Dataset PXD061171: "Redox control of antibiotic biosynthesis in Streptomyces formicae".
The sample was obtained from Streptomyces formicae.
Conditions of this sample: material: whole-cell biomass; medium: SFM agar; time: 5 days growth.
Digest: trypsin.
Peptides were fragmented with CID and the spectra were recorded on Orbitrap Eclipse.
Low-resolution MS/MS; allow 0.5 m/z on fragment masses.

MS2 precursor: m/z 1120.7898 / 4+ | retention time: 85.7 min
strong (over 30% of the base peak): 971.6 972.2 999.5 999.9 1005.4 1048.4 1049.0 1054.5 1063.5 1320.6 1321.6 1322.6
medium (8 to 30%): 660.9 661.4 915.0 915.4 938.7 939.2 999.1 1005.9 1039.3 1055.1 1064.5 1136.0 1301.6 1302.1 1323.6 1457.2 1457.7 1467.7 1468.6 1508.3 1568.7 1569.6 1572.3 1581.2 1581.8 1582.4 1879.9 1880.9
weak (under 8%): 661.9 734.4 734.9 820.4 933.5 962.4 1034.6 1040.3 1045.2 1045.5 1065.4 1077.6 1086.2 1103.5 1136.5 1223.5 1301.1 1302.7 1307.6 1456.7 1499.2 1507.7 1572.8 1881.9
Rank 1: [+304.2071]-AELSDLTGTDQSELDPHRPFIDAVTFPC[+57.0215]PTC[+57.0215]QETATR
Certainty: highly likely
Mods: a TMTpro tag on the N-terminus, carbamidomethylation on C28 and carbamidomethylation on C31
Elemental formula: C185[13C]7H300N50[15N]2O67S2
Theoretical neutral mass: 4479.1283 Da
Bond coverage: 14 of 36
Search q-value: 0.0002
Neutral mass: 4479.130 Da
Identified fragments:
1063.5,y9
1223.5,y10
1320.6,y11
660.9,y11^2
1467.7,y12
734.4,y12^2
1568.7,y13
1301.6,y22^2
820.4,b5
933.5,b6
1034.6,b7
1307.6,b10
1879.9,b15
1136.0,b18^2
915.0,b22^3
938.7,b23^3
1457.2,b24^2
971.6,b24^3
1507.7,b25^2
1005.4,b25^3
1581.2,b26^2
1054.5,b26^3
1302.1,b32^3
1045.5,y9-H2O
915.4,b6-H2O
1064.5,y9 isotope
1321.6,y11 isotope
1468.6,y12 isotope
1569.6,y13 isotope
1880.9,b15 isotope